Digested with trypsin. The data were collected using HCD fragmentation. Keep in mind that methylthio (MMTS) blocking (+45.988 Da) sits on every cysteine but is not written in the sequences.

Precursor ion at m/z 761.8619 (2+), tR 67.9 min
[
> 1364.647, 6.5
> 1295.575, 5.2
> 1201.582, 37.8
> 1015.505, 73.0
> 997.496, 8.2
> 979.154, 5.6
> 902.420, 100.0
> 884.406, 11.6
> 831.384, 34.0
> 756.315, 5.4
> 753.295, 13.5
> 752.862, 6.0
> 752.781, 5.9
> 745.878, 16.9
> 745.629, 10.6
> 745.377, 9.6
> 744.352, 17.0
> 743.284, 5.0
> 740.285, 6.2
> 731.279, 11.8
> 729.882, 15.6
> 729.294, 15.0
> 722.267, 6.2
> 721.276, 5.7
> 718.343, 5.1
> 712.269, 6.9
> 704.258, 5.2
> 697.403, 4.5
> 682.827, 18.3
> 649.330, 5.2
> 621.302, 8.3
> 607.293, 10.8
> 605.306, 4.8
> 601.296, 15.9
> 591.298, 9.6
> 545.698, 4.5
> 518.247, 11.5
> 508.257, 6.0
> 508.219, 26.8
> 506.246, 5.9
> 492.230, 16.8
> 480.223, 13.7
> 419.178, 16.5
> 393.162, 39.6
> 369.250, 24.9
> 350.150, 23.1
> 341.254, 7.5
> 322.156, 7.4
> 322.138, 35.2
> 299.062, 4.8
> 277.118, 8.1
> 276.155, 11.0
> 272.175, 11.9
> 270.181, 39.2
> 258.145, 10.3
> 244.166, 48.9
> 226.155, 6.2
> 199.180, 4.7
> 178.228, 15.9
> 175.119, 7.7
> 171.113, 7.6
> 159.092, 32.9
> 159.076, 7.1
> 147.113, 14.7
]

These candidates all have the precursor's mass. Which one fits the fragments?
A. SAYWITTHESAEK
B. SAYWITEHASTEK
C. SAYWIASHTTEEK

SAYWIASHTTEEK, listed as C. b and y ions matched to peaks: 14 for A, 14 for B and 18 for C.

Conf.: confident, 99%
Matched peaks:
147.113  y1
159.076  b2
159.092  immonium W
258.145  y2-H2O
276.155  y2
322.138  b3
322.156  YW-CO internal
350.150  YW internal
480.223  a4
506.246  y4
508.219  b4
508.257  y9 2+
601.296  y10 2+
607.293  y5
621.302  b5
682.827  y11 2+
718.343  y12 2+
744.352  y6
752.862  precursor-H2O 2+
831.384  y7
884.406  y8-H2O
902.420  y8
997.496  y9-H2O
1015.505  y9
1201.582  y10
1364.647  y11